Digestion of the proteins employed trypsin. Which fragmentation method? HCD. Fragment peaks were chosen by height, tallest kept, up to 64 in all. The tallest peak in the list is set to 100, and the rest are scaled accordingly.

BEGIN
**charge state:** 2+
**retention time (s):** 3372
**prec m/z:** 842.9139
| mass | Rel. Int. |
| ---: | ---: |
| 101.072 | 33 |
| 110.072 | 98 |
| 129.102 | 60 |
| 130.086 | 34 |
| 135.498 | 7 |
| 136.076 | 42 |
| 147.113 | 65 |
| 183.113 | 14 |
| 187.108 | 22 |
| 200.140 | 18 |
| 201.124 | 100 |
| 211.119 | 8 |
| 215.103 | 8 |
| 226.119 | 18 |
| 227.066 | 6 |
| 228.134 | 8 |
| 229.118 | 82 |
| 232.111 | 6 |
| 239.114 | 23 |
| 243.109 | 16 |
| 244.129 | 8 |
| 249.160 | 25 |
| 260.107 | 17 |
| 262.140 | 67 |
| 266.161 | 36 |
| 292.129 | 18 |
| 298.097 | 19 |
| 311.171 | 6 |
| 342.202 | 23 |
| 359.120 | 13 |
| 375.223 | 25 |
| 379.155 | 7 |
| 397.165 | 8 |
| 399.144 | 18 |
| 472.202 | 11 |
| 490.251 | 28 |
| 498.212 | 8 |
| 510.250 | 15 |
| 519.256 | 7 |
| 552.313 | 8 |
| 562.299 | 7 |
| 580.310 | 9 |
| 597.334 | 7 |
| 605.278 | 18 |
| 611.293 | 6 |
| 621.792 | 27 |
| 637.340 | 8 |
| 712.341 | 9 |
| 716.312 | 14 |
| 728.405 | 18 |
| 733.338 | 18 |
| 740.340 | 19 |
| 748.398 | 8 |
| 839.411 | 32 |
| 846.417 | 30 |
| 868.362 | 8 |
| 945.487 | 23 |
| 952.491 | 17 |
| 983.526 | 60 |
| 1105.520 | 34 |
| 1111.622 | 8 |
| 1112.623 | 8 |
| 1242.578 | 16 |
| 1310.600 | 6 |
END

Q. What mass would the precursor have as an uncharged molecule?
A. Subtract 1.00728 from the m/z and multiply the result by 2: 1683.813 Da.

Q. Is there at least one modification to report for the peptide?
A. Yes, list carbamidomethylation on C6.

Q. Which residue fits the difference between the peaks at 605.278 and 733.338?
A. The residue matching the gap of 128.060 is glutamine (Q), residue mass 128.059.

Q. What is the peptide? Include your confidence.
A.
1. DLLTHC(+57.02)VIQDDLDK, probability 0.99

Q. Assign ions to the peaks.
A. 101.07 = imm. Q | 110.07 = imm. H | 129.10 = y1-H2O | 130.09 = y1-NH3 | 147.11 = y1 | 201.12 = a2 | 211.12 = internal TH-CO | 229.12 = b2 | 232.11 = internal C(+57.02)V-CO | 239.11 = internal TH | 244.13 = y2-H2O | 260.11 = internal C(+57.02)V | 262.14 = y2 | 298.10 = internal HC(+57.02) | 342.20 = b3 | 359.12 = internal QDD | 375.22 = y3 | 397.17 = internal HC(+57.02)V | 399.14 = internal THC(+57.02) | 472.20 = internal IQDD | 490.25 = y4 | 498.21 = internal THC(+57.02)V | 510.25 = internal HC(+57.02)VI | 552.31 = a5 | 562.30 = b5-H2O | 580.31 = b5 | 605.28 = y5 | 621.79 = y10^2 | 712.34 = b12^2 | 716.31 = y6-NH3 | 733.34 = y6 | 740.34 = b6 | 839.41 = b7 | 846.42 = y7 | 945.49 = y8 | 952.49 = b8 | 1105.52 = y9 | 1242.58 = y10 | 1310.60 = b11

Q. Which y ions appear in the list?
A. y1, y2, y3, y4, y5, y6, y7, y8, y9 and y10.